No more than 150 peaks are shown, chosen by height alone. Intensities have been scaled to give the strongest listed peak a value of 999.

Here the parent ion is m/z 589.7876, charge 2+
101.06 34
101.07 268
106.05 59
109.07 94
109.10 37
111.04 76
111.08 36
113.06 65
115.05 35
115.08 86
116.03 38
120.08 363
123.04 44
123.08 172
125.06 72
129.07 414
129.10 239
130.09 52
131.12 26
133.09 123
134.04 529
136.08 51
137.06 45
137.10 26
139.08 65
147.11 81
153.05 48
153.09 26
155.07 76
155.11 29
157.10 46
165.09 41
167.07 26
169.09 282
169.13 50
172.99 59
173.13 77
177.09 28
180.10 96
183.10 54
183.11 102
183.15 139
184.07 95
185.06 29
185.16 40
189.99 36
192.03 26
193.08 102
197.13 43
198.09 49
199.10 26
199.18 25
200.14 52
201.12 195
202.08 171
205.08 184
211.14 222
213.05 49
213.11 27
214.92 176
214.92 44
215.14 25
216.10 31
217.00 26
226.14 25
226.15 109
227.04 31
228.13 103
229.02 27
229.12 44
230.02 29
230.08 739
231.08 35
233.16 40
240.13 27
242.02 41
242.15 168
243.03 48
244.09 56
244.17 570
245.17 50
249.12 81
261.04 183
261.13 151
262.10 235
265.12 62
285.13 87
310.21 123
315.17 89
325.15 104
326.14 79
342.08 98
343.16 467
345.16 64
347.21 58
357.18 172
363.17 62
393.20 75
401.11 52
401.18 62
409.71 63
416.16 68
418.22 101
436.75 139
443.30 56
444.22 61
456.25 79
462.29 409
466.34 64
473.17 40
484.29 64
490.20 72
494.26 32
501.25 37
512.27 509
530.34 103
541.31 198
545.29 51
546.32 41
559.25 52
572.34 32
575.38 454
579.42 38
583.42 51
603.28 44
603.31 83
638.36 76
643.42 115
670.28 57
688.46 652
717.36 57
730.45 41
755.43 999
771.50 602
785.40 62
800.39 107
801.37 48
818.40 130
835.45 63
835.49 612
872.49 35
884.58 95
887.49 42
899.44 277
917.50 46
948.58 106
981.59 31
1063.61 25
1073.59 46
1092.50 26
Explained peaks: Imm-Q (101.07) | y1-H2O (116.03) | Imm-F (120.08) | y1 (134.04) | y2 (205.08) | b2 (242.15) | y3-H2O (244.09) | y3 (262.10) | y4-H2O (343.16) | b3 (357.18) | b4 (456.25) | b5 (603.31) | b6 (717.36) | b7-H2O (800.39) | b7-NH3 (801.37) | b7 (818.40)
Sequence: LQDVFNTVGAD (99%)
Error: -0.7 ppm
Backbone bonds with an ion: 9 of 10
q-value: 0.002
From protein: Dynamin-1-like protein (DNM1L, O00429)
Organism: Homo sapiens
Precursor neutral mass: 1177.561 Da
Cleavage: one end was not made by the enzyme
Residues the ladder does not order: L1-Q2

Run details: Origin (species): Homo sapiens. The peptides come from proteins digested with trypsin. Instrument used: Q Exactive HF. Where isotope peaks gave a fragment's charge, it was converted to its singly charged m/z.